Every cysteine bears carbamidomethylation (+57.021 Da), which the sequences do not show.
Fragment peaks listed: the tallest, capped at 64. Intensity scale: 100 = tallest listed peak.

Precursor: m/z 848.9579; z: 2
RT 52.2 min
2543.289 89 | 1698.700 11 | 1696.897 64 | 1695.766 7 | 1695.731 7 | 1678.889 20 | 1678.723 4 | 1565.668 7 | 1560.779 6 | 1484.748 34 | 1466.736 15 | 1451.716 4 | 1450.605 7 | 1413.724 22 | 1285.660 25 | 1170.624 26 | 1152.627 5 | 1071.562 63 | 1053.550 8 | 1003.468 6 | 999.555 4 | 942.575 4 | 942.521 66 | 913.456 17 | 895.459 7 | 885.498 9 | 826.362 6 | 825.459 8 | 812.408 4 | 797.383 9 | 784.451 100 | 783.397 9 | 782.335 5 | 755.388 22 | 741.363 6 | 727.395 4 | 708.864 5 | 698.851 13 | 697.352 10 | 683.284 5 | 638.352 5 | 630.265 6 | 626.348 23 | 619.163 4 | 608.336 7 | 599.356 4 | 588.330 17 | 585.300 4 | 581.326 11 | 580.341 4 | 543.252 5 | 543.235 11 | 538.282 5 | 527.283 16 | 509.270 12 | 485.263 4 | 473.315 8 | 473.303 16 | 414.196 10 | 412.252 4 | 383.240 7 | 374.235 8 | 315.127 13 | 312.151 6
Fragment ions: 374.24 (y3); 473.30 (y4); 588.33 (y5); 784.45 (y7); 885.50 (y8); 942.52 (y9); 1071.56 (y10); 1170.62 (y11); 1285.66 (y12); 1413.72 (y13); 1484.75 (y14); 412.25 (b4); 527.28 (b5); 626.35 (b6); 755.39 (b7); 812.41 (b8); 913.46 (b9); 1451.72 (b14); 1053.55 (y10-H2O); 1152.63 (y11-H2O); 698.85 (y13-NH3^2+); 1466.74 (y14-H2O); 783.40 (y15-H2O^2+); 509.27 (b5-H2O); 608.34 (b6-H2O); 895.46 (b9-H2O); 727.40 (a7); 1696.90 (parent); 312.15 (PVD internal); 315.13 (AQD internal); 414.20 (VAQD internal)
Possible sequences:
#1 IVAQDVEGTPVDVQVK, probability 0.99
Calculated mass: 1695.9043 Da
Bonds covered: 12 of 15
Stretches of unproven order: I1-V2, P10-V11, V15-K16

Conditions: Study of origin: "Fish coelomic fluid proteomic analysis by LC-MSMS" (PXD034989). Proteins were proteolysed with trypsin. Which instrument? timsTOF Pro.